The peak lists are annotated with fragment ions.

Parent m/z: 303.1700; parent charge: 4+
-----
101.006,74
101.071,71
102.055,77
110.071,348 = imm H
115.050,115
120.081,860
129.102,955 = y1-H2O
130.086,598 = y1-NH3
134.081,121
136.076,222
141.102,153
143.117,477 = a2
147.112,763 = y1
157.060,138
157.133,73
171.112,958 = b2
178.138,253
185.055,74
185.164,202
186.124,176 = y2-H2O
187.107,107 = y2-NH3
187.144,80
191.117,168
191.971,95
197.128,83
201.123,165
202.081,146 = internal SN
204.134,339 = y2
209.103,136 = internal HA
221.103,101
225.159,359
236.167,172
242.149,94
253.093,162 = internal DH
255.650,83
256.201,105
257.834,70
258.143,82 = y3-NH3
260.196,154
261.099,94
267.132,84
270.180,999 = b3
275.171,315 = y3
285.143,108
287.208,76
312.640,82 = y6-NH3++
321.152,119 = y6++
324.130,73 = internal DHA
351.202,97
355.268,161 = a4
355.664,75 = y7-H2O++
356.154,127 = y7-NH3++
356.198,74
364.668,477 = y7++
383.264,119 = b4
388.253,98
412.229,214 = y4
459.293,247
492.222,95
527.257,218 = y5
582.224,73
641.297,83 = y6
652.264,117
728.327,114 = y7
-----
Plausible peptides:
1) VAVIVSNDHAGK: 99%
PTMs: none | Molecular formula: C52H88N16O17 | Calculated monoisotopic mass: 1208.6513 Da | Explained intensity: 61% | Protein: IgGFc-binding protein (FCGBP, Q9Y6R7) | Position in protein: 5356-5367 | Organism: Homo sapiens | Precursor neutral mass: 1208.651 Da

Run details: Sample source (organism): Homo sapiens. Experimental condition: material: colorectal tissue, microdissected cells (FFPE); clinical group: normal mucosa. Enzyme used for proteolysis: trypsin. Peptides were fragmented with HCD.